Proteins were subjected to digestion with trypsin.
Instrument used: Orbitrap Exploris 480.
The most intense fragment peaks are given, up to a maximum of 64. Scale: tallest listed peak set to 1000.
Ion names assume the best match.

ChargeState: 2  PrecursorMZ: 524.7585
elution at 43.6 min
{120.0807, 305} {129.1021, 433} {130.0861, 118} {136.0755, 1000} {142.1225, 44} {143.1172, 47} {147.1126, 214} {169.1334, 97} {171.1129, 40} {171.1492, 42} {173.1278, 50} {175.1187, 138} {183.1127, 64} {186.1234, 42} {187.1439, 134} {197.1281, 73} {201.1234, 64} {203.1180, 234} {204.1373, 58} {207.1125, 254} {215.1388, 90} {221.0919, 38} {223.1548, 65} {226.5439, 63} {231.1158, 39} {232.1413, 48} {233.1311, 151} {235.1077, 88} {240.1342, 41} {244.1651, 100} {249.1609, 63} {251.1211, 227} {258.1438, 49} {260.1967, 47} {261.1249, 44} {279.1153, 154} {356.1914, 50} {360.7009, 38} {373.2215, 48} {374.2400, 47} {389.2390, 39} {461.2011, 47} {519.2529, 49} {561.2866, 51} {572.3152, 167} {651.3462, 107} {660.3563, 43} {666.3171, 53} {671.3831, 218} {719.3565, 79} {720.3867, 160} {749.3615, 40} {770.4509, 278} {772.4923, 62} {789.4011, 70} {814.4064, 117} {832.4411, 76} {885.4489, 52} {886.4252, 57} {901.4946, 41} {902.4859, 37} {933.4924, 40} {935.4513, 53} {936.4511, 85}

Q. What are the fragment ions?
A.
129.1021  y1-H2O
130.0861  y1-NH3
136.0755  immonium Y
147.1126  y1
186.1234  y2-H2O
204.1373  y2
207.1125  a2
235.1077  b2
374.2400  y4
651.3462  y7
814.4064  y8
885.4489  y9

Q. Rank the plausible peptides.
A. YAYGGYGIGK
Estimated confidence: confident
Could also be: n/a
Looks chimeric with: FMVVAQPTR (2+), giving y1 175.1187, b2 279.1153, y3 373.2215, y5 572.3152, y6 671.3831, y7 770.4509, y8 901.4946